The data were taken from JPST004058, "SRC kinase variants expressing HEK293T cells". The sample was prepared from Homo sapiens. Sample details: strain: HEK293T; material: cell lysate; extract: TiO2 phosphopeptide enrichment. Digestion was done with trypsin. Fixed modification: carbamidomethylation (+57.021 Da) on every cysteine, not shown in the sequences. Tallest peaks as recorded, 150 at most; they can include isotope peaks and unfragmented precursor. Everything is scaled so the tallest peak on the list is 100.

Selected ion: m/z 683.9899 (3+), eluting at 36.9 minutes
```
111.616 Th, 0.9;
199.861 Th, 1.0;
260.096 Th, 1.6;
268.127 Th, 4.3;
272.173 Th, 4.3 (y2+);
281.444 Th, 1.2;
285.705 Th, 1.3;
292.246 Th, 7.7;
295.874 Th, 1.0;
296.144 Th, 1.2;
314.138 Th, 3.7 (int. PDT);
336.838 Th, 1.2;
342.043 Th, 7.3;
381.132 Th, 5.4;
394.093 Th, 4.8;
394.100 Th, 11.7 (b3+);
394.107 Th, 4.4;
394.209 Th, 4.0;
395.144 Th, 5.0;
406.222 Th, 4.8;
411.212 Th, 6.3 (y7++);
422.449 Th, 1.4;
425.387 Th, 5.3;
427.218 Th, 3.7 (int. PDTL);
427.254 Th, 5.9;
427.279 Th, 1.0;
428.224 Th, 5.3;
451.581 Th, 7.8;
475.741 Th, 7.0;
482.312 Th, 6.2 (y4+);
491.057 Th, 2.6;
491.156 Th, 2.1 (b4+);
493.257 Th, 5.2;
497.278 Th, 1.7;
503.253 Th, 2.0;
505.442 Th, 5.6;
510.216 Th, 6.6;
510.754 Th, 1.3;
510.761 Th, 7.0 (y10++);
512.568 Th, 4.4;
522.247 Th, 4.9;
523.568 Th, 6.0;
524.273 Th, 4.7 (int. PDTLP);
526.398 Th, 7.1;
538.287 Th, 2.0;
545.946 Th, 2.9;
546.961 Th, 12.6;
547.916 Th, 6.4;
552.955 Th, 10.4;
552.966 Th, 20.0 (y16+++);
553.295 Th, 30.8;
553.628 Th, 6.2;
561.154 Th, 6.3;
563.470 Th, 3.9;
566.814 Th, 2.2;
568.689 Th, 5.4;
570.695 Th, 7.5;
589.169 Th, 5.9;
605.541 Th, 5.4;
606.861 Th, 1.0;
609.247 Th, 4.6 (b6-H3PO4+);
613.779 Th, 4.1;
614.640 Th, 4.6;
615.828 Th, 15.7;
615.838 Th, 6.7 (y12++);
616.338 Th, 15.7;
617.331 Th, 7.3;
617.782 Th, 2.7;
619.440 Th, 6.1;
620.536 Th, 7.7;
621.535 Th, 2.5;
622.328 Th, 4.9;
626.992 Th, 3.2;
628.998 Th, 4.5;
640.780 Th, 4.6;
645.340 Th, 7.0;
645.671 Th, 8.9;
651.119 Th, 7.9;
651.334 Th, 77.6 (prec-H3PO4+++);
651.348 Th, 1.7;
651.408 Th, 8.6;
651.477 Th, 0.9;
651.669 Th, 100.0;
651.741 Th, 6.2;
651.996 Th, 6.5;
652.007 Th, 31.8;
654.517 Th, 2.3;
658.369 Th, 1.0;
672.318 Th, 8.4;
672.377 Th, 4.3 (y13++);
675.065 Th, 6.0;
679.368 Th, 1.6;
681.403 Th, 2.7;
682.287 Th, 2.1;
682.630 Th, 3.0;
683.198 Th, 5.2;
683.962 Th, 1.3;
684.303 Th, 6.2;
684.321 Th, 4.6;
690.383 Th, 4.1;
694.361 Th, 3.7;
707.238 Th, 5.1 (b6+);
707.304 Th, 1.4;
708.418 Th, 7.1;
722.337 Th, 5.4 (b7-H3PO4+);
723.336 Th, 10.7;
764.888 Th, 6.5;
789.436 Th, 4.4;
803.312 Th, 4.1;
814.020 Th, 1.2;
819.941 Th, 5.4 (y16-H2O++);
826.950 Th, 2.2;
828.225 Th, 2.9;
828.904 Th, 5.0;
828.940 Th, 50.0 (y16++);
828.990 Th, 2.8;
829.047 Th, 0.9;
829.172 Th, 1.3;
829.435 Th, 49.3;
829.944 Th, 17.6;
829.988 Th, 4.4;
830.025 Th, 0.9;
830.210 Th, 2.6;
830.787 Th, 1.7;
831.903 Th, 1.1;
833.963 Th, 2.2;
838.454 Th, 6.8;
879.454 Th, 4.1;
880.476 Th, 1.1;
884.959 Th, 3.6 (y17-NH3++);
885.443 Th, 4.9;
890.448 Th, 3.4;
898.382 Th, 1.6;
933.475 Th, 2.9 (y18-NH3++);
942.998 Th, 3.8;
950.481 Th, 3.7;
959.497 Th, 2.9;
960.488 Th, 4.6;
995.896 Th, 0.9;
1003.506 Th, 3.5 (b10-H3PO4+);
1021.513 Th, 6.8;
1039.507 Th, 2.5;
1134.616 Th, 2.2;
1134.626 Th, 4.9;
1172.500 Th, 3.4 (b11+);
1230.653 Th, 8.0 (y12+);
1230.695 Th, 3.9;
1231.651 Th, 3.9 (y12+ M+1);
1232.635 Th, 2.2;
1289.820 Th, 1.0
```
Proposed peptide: S(ph)PEPDTLPLAAGSDHPLPR
Reliability: 99%
Close rivals: none
Intensity explained: 25% | Cleavages seen: 9 of 18 | Protein match: F-box/LRR-repeat protein 19 (FBXL19, Q6PCT2) | Order not fixed by the main ion series: S1-E3, D5-T6, P8-L9, S13-H15, P16-L17, P18-R19